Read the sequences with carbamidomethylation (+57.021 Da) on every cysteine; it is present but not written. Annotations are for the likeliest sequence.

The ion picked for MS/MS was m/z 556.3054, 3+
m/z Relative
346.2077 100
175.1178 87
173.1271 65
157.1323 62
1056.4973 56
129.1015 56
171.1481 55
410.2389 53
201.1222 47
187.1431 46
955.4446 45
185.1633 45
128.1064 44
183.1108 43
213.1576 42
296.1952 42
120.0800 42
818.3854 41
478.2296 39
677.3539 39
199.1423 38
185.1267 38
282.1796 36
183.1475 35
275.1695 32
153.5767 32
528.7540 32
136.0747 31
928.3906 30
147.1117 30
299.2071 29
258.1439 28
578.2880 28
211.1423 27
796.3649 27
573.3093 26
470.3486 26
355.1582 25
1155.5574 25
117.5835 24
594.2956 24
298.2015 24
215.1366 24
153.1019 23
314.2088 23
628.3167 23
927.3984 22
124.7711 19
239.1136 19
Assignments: 175.12 = y1; 573.31 = y5; 818.39 = y7; 955.44 = y8; 478.23 = y8(2+); 1056.50 = y9; 528.75 = y9(2+); 1155.56 = y10; 578.29 = y10(2+); 677.35 = y12(2+); 201.12 = b2; 314.21 = b3; 183.11 = b2-H2O; 296.20 = b3-H2O; 173.13 = a2
Rank 1: VTIVVVTHNMQQAAR
Confidence in the match: 99%
Runners-up: none close
Modifications: none
Molecular formula: C71H123N23O21S
Mass error: -2.4 ppm
Cleavages seen: 8 of 14
Taxon: Nitrospira moscoviensis
Observed mass: 1665.894 Da
Residues the ladder does not order: V1-T2, N9-M10, Q11-A14

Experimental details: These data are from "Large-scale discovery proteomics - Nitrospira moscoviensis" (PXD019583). This one is from Nitrospira moscoviensis. The sample: run type: fraction series; strain: M-1; genome: NZ_CP011801.1; material: cells; medium: NOB mineral salts medium with nitrite; setting: membrane bioreactor, steady state; extract: soluble protein fraction, high pH reversed-phase fractionated; fraction: high pH fraction 8. The sample was digested using trypsin. Instrument for these spectra: Q Exactive.